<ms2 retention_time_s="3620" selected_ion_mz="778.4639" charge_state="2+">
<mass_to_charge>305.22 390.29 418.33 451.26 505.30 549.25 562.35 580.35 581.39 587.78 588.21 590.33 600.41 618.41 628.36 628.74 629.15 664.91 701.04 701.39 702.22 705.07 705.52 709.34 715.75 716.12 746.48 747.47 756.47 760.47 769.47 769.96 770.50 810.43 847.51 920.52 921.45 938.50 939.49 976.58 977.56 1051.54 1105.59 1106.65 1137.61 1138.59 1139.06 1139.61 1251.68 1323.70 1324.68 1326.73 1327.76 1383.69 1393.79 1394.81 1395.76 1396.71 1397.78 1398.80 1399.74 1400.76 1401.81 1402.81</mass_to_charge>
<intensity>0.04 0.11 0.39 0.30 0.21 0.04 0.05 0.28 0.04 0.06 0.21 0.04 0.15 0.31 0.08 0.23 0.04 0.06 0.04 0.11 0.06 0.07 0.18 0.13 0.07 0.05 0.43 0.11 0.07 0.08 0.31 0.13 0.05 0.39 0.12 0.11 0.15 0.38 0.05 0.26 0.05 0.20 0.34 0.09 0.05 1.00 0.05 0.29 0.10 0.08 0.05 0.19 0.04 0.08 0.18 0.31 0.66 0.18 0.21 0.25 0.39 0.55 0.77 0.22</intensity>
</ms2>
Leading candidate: (tmtpro)-ISIQTEEK(tmtpro), probability 0.99
Modified residues: a TMTpro tag on the N-terminus and a TMTpro tag on K8
Chemical formula: C56[13C]14H120N12[15N]4O22
Intensity explained: 49%
Bond coverage: 7 of 7
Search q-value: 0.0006
Observed mass: 1554.913 Da
Termini: one end was not made by the enzyme
Order not fixed by the main ion series: none
Marked peaks:
| m/z | ion |
|---|---|
| 390.29 | a_1+ |
| 418.33 | b_1+ |
| 451.26 | y_1+ |
| 505.30 | b_2+ |
| 562.35 | y_2-H2O+ |
| 580.35 | y_2+ |
| 581.39 | y_2+ M+1 |
| 590.33 | a_3+ |
| 600.41 | b_3-H2O+ |
| 618.41 | b_3+ |
| 709.34 | y_3+ |
| 746.48 | b_4+ |
| 747.47 | b_4+ M+1 |
| 769.47 | p-H2O++ |
| 810.43 | y_4+ |
| 847.51 | b_5+ |
| 920.52 | y_5-H2O+ |
| 921.45 | y_5-NH3+ |
| 938.50 | y_5+ |
| 939.49 | y_5+ M+1 |
| 976.58 | b_6+ |
| 977.56 | b_6+ M+1 |
| 1051.54 | y_6+ |
| 1105.59 | b_7+ |
| 1106.65 | b_7+ M+1 |
| 1138.59 | y_7+ |

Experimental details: Sample species: Macaca mulatta. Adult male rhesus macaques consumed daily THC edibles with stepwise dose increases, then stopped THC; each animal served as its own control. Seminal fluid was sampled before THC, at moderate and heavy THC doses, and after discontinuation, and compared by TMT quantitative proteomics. Sample conditions: run type: fraction series; material: seminal fluid; mixed conditions: pre-THC, moderate THC, heavy THC and post-discontinuation samples plus pooled reference. Protein digestion was performed with trypsin. Recorded on Orbitrap Fusion. Fragment tolerance: 0.5 m/z.